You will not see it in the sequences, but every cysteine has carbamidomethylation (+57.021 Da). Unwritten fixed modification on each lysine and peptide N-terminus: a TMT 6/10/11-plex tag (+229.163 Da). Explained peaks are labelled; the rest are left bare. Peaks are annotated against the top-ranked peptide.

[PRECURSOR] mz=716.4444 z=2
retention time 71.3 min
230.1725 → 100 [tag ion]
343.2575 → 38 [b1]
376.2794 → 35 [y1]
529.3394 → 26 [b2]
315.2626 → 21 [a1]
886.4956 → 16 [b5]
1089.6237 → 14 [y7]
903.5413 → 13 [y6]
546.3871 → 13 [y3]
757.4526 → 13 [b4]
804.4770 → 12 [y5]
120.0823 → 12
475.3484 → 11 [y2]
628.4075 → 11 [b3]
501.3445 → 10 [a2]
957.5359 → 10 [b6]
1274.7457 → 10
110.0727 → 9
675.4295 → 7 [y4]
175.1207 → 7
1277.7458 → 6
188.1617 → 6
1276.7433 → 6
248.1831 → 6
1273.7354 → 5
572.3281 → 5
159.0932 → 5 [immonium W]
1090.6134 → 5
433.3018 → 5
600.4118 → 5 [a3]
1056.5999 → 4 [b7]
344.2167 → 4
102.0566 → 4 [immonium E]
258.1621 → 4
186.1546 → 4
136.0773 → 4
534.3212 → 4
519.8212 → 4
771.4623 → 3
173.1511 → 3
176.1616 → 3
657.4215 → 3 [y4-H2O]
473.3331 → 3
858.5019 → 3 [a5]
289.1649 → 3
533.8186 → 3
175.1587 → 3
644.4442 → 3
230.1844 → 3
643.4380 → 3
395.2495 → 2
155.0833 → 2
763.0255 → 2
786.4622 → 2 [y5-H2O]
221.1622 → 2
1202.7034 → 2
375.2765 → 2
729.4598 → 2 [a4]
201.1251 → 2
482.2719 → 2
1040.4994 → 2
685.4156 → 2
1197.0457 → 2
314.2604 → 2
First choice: LWVEEAVK [0.99]
Modifications: only the fixed ones | Calculated monoisotopic mass: 1430.8539 Da | Mass error: +14.2 ppm | Backbone bonds with an ion: 7 of 7 | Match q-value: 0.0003 | Protein: Epiplakin (Eppk1, Q8R0W0) | Position in protein: 344-351 | Observed mass: 1430.874 Da | Residues the ladder does not order: none

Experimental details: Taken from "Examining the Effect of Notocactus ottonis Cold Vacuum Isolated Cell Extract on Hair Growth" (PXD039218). Sample conditions: organism: Mus musculus; material: skin; treatment: vehicle (propylene glycol, ethanol, water); time: 1 week; fraction: 4. Protease: trypsin. Data were collected with HCD fragmentation on Q Exactive.